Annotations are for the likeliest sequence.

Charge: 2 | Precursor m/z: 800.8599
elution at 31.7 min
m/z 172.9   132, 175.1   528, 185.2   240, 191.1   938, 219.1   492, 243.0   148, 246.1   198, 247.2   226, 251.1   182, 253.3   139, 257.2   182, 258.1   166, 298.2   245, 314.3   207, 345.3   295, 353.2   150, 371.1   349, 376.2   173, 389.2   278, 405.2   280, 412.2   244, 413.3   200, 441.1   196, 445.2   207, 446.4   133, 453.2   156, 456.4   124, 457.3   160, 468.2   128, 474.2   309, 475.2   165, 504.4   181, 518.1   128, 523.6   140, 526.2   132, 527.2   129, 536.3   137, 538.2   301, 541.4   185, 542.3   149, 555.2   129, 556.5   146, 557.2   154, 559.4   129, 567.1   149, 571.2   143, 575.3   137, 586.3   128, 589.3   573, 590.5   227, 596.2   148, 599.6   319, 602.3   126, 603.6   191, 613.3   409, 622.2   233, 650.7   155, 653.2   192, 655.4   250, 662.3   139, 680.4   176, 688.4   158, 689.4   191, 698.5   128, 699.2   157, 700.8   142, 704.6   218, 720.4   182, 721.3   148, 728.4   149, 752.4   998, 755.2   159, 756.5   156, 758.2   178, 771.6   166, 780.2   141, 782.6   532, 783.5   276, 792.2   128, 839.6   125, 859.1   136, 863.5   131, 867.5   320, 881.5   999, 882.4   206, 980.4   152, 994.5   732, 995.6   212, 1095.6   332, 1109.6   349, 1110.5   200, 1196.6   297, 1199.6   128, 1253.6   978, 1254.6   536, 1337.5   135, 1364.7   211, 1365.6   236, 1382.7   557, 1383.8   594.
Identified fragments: 175.1: y1 +R; 345.3: y3 +AV; 589.3: y5 +DE; 752.4: y6 +Y; 881.5: y7 +E; 994.5: y8 +L; 1109.6: y9 +D; 1196.6: y10 +S; 1253.6: y11 +G; 1382.7: y12 +E; 219.1: b2 +AF; 405.2: b4 +EG; 720.4: b7 +SDL; 257.2: y2-NH3; 457.3: y4-NH3; 863.5: y7-H2O; 1364.7: y12-H2O; 1365.6: y12-NH3; 191.1: a2; 474.2: y4 or b5-H2O; 792.2: prec-H2O++; 590.5: y5 isotope; 882.4: y7 isotope; 995.6: y8 isotope; 1110.5: y9 isotope; 1254.6: y11 isotope; 1383.8: y12 isotope
Top hit: AFEGSDLEYDEAVR
Match confidence: very strong
Chemical formula: C69H101N17O27
Error: -0.0 ppm
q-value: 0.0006
Measured neutral mass: 1599.705 Da
Stretches of unproven order: A1-F2, D10-E11, A12-V13

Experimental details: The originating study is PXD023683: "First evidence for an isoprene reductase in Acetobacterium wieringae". The sample: organism: enrichment culture (Acetobacterium wieringae and Comamonas sp.); material: cells; medium: H2/bicarbonate minimal medium; treatment: isoprene; time: 10 days. The protease here was trypsin. The peptide ions were fragmented by HCD; the mass spectrometer was Orbitrap Fusion Lumos. MS2 resolution: low (0.5 m/z tolerance).